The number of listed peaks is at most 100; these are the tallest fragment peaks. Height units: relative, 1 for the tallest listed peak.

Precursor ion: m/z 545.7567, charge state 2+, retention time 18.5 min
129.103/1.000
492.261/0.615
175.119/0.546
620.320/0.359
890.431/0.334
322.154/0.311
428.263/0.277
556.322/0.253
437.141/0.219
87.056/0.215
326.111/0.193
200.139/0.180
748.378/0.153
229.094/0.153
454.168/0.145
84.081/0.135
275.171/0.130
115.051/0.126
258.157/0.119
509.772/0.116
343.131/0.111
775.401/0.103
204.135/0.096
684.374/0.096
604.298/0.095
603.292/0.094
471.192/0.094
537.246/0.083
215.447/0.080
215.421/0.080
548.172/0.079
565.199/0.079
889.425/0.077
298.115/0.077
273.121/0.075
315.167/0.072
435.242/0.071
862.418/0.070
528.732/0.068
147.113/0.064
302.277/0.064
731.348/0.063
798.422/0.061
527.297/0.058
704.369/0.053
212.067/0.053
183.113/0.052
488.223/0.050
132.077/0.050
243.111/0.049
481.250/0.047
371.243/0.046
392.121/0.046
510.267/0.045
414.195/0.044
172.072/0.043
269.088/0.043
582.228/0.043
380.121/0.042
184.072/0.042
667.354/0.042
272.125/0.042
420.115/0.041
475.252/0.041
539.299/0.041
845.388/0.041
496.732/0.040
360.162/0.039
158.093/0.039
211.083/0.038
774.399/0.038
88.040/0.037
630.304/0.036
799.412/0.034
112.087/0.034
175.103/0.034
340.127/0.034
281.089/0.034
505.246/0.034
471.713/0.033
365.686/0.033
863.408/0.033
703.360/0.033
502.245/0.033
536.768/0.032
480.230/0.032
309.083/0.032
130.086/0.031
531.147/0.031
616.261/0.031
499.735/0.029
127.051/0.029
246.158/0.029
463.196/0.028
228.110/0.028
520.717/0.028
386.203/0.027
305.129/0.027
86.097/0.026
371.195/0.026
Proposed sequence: GGNNQQGIM[Oxidation]R (confidence 99%)
Monoisotopic mass: 1089.4985 Da; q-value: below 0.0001; Source protein: Protein transport protein Sec61 subunit beta (Esi_0064_0104, D8LRD4); Position in protein: 21-30; Taxon: Ectocarpus siliculosus
Interpreted peaks: Imm-L/I at 86.10, a(2) at 87.06, Imm-R-NH3 at 112.09, b(2) at 115.05, y(1)-NH3 at 158.09, y(1) at 175.12, b(3)-H2O at 211.08, b(3)-NH3 at 212.07, b(3) at 229.09, y(2)-CH4SO at 258.16, y(2)-NH3 at 305.13, y(2) at 322.15, b(4)-NH3 at 326.11, b(4) at 343.13, y(3)-CH4SO at 371.24, y(4)-CH4SO at 428.26, y(3) at 435.24, b(5)-NH3 at 454.17, b(5) at 471.19, y(8)-NH3++ at 480.23, y(4) at 492.26, p-NH3++ at 537.25, y(5)-CH4SO at 556.32, b(6)-NH3 at 582.23, y(5)-NH3 at 603.29, y(5) at 620.32, y(6)-NH3 at 731.35, y(6) at 748.38, y(7)-CH4SO at 798.42, y(7)-NH3 at 845.39, y(7) at 862.42

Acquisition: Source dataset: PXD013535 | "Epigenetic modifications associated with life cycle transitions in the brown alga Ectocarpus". Derived from Ectocarpus siliculosus. The sample: strain: Ec32; material: histones from isolated nuclei; extract: acid-extracted histones, SDS-PAGE gel band, protease digest. Enzyme used for proteolysis: trypsin. The spectra come from Q Exactive HF-X, and fragmentation was by HCD.